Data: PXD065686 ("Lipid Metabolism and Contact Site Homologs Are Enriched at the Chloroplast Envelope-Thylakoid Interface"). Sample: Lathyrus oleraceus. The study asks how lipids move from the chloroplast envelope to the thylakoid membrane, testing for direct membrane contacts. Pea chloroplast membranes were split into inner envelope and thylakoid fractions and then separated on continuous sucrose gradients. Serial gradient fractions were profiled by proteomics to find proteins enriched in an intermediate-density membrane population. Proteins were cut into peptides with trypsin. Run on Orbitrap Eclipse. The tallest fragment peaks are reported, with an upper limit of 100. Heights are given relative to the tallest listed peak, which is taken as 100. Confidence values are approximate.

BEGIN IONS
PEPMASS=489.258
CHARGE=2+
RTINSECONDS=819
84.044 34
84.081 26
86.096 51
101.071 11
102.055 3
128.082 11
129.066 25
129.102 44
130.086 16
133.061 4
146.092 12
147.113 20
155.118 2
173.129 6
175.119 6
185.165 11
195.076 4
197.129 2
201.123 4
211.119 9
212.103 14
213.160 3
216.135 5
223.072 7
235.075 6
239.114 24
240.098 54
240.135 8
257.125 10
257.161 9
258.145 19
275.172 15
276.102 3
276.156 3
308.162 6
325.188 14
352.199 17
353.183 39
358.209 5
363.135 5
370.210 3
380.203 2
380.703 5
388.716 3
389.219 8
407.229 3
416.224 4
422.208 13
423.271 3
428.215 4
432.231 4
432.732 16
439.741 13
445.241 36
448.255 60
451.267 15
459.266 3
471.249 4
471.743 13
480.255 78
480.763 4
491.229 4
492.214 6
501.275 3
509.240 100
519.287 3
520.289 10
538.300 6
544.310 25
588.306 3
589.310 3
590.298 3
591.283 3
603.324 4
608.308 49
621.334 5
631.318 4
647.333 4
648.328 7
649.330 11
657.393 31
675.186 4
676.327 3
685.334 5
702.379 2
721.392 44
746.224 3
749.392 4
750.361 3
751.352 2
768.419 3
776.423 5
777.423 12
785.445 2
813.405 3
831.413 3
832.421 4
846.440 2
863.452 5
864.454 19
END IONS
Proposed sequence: QQLVSM[Oxidation]QK
Confidence: 0.99
Monoisotopic mass: 976.5012 Da; Explained intensity: 67%; Bonds covered: 6 of 7; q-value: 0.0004; Species: Pisum sativum; Precursor neutral mass: 976.501 Da; Residues the ladder does not order: none
Ion assignments: 147.113 (y1), 275.172 (y2), 422.208 (y3), 509.240 (y4), 608.308 (y5), 721.392 (y6), 257.125 (b2), 370.210 (b3), 129.102 (y1-H2O), 130.086 (y1-NH3), 257.161 (y2-H2O), 258.145 (y2-NH3), 358.209 (y3-CH4SO), 445.241 (y4-CH4SO), 491.229 (y4-H2O), 492.214 (y4-NH3), 544.310 (y5-CH4SO), 590.298 (y5-H2O), 591.283 (y5-NH3), 657.393 (y6-CH4SO), 832.421 (y7-NH3), 416.224 (y7-H2O²⁺), 239.114 (b2-H2O), 240.098 (b2-NH3), 352.199 (b3-H2O), 353.183 (b3-NH3), 451.267 (b4-H2O), 538.300 (b5-H2O), 685.334 (b6-H2O), 101.071 (a1), 480.255 (precursor-H2O²⁺), 185.165 (internal LV-CO), 213.160 (internal LV), 235.075 (internal SM[Oxidation]), 276.102 (internal M[Oxidation]Q), 363.135 (internal SM[Oxidation]Q), 84.044 (immonium Q-NH3), 84.081 (immonium K-NH3), 86.096 (immonium L/I)